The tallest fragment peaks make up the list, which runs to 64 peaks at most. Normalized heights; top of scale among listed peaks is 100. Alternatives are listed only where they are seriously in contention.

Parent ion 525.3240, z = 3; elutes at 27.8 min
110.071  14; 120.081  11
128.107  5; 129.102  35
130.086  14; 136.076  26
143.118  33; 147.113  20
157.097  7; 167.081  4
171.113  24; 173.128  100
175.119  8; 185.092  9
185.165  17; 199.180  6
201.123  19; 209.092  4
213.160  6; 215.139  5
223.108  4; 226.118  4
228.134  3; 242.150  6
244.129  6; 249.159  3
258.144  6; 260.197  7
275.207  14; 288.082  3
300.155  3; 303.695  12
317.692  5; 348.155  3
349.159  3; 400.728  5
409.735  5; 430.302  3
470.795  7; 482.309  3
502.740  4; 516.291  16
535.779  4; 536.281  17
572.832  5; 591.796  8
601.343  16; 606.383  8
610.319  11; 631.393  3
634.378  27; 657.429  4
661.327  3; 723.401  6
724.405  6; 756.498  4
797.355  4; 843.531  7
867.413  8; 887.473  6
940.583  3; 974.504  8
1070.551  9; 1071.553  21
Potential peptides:
1) GGLRLHPSVNLGIIK - 0.99
Modifications: none | Calculated mass: 1572.9464 Da | Share of listed intensity explained: 30% | Bonds covered: 10 of 14 | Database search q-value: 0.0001 | Species: Roseburia intestinalis | Residues the ladder does not order: G1-L3, R4-H6
Fragment annotation:
immonium H: 110.07
y1-H2O+: 129.10
y1-NH3+: 130.09
y1+: 147.11
b3+: 228.13
y2+: 260.20
b6++: 317.69
b8-H2O++: 400.73
b8++: 409.74
y4+: 430.30
y9++: 470.80
b10++: 516.29
b11++: 572.83
b12++: 601.34
a6+: 606.38
b6+: 634.38
y6+: 657.43
y7+: 756.50
y8+: 843.53
y9+: 940.58
Likely co-fragmented peptide: SLGLEPSYLGYDKK (3+), giving b2+ 201.12, b3+ 258.14, y2+ 275.21, y5+ 610.32, y6+ 723.40, y9+ 1070.55

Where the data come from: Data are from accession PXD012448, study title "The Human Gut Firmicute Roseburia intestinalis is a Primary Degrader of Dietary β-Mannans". The biological source of the sample is Roseburia intestinalis L1-82. Experimental condition: strain: L1-82; genome: PRJNA30005; medium: YCFA with 0.5% glucose; time: mid-exponential phase. Enzyme used for proteolysis: trypsin. Note that the data were acquired on Q Exactive with HCD fragmentation.